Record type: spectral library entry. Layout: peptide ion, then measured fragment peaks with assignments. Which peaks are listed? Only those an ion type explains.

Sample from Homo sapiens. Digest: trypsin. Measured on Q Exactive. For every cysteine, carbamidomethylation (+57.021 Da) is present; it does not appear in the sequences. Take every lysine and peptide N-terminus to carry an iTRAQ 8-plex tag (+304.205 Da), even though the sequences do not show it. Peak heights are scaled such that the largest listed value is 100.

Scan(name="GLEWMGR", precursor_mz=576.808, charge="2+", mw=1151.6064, ms2=[(102.06,19,"imm(E)"),(104.05,39,"imm(M)"),(112.09,22,"imm(R-NH3)"),(158.09,52,"y1-NH3"),(159.09,96,"imm(W)"),(175.12,100,"y1"),(215.12,28,"y2-NH3"),(232.14,23,"y2"),(346.15,27,"y3-NH3"),(362.23,81,"b1"),(447.32,33,"a2"),(475.31,71,"b2"),(549.26,73,"y4"),(604.35,89,"b3"),(678.30,19,"y5"),(790.43,30,"b4")])
Match confidence: confident, 98%

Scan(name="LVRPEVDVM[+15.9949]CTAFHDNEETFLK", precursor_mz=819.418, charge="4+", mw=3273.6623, ms2=[(110.07,100,"imm(H)"),(337.23,6,"b3^2"),(418.29,35,"b1"),(451.32,60,"y1"),(557.33,46,"b7^2"),(564.40,17,"y2"),(606.87,18,"b8^2"),(680.38,10,"b9^2"),(711.47,10,"y3"),(812.52,8,"y4"),(814.93,7,"parent-H2O^4"),(846.44,8,"b12^2"),(1113.66,8,"b7"),(1184.64,7,"y7"),(1299.67,6,"y8")])
Match confidence: confident, 99%

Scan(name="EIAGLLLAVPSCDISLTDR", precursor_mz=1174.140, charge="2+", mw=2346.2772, ms2=[(175.12,52,"y1"),(374.17,13,"y3-NH3"),(406.26,12,"a1"),(434.25,100,"b1"),(460.15,9,"int(PSCD)"),(519.34,12,"a2"),(547.34,39,"b2"),(618.37,25,"b3"),(675.39,33,"b4"),(704.40,30,"y6"),(760.49,17,"a5"),(788.48,41,"b5"),(901.57,32,"b6"),(1014.65,15,"b7"),(1085.68,15,"b8"),(1163.54,39,"y10"),(1184.75,6,"b9"),(1262.59,10,"y11"),(1333.63,13,"y12"),(1446.72,8,"y13"),(1559.81,5,"y14")])
Match confidence: confident, 99%

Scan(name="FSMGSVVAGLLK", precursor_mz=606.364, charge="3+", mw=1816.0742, ms2=[(305.21,43,"tag ion"),(451.31,100,"y1"),(452.28,15,"b1"),(539.31,10,"b2"),(564.40,35,"y2"),(727.37,11,"b4"),(734.50,22,"y4"),(796.39,35,"b5-H2O"),(814.40,28,"b5"),(895.46,13,"b6-H2O"),(913.47,28,"b6")])
Match confidence: confident, 99%